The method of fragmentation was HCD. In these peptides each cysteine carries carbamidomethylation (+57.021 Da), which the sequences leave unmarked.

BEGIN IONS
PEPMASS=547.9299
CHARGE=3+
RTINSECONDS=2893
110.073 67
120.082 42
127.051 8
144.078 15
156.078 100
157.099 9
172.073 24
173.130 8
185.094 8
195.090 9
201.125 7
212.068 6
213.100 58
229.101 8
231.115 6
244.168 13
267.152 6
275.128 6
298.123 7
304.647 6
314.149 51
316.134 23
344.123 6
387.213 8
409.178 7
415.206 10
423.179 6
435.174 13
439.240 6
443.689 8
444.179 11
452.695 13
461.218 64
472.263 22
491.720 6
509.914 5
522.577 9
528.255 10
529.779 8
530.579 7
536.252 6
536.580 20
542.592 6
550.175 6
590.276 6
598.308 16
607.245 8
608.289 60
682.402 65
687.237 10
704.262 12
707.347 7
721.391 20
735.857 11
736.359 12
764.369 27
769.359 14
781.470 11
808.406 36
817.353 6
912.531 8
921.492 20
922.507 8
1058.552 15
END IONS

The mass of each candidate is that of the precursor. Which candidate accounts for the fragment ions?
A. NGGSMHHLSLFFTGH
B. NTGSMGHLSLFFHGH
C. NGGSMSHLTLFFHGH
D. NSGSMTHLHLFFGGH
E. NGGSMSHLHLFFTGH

Choice A (NGGSMHHLSLFFTGH).

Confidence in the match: 99%
Marked peaks:
156.078 y1
213.100 y2
314.149 y3
461.218 y4
231.115 y4^2
608.289 y5
304.647 y5^2
808.406 y7
921.492 y8
1058.552 y9
529.779 y9^2
598.308 y10^2
707.347 y12^2
735.857 y13^2
764.369 y14^2
509.914 y14^3
172.073 b2
195.090 y2-18
590.276 y5-18
212.068 b3-17
704.262 b7-17
817.353 b8-17
409.178 b8-17^2
452.695 b9-17^2
144.078 a2
173.130 LS-28 internal
201.125 LS internal
275.128 HH internal
110.073 imm. H
120.082 imm. F
736.359 y13^2 13C